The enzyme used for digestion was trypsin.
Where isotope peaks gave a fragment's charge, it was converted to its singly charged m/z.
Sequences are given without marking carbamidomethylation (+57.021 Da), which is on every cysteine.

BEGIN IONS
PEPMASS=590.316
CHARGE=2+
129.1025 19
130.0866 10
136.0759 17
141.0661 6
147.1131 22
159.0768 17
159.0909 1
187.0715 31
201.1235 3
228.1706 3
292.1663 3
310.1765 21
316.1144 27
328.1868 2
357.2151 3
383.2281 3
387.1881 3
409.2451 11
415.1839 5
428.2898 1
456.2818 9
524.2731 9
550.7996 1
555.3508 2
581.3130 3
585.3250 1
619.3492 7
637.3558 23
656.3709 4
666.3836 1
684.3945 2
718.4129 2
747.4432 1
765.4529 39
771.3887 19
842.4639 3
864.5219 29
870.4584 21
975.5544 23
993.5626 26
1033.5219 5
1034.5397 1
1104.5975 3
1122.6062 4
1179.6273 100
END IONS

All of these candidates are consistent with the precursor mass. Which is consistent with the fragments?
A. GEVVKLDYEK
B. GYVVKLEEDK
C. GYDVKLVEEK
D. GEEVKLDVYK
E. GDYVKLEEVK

Selected: D, GEEVKLDVYK.

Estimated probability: 99%
Ion assignments:
y1	147.1131
y2	310.1765
y3	409.2451
y4	524.2731
y5	637.3558
y6	765.4529
y6(2+)	383.2281
y7	864.5219
y8	993.5626
y9	1122.6062
b2	187.0715
b3	316.1144
b4	415.1839
b7	771.3887
b8	870.4584
b9	1033.5219
y1-18	129.1025
y1-17	130.0866
y2-18	292.1663
y5-18	619.3492
y6-18	747.4432
y8-18	975.5544
y9-18	1104.5975
a2	159.0768
a4	387.1881
a8	842.4639
prec-18(2+)	581.3130
prec	1179.6273
int(VK)	228.1706
int(LDV)	328.1868
int(EVK)	357.2151
int(VKLD)	456.2818
imm(Y)	136.0759